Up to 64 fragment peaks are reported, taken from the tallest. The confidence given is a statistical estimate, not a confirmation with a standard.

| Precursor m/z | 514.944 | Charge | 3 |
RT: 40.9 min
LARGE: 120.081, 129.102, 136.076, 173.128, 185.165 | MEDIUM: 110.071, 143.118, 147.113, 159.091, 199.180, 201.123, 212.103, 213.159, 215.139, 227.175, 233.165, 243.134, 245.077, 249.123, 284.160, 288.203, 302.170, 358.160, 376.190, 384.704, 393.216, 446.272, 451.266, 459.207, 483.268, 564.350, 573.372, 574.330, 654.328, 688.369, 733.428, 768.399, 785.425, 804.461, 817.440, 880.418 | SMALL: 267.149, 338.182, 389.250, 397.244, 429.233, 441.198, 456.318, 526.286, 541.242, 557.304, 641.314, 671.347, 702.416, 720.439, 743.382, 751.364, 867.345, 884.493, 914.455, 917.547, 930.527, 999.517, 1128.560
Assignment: SLTLEDVPNQGTIR (99%)
Modifications: none; Monoisotopic mass: 1541.8049 Da; Bonds covered: 11 of 13; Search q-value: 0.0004; Observed mass: 1541.810 Da; Stretches of unproven order: S1-L2, I13-R14
Fragment matches: a2 (173.128), b2 (201.123), b3-H2O (284.160), y2 (288.203), b3 (302.170), int. LED (358.160), y7-NH3++ (384.704), y3 (389.250), y7++ (393.216), b4-H2O (397.244), int. EDVP (441.198), y4 (446.272), int. TLED (459.207), b5-H2O (526.286), y5-NH3 (557.304), y5 (574.330), b6-H2O (641.314), y6-NH3 (671.347), y6 (688.369), y7-NH3 (768.399), y7 (785.425), y8 (884.493), y9 (999.517), y10 (1128.560)

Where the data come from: The peptides come from proteins digested with trypsin. The peptides were measured on Q Exactive HF.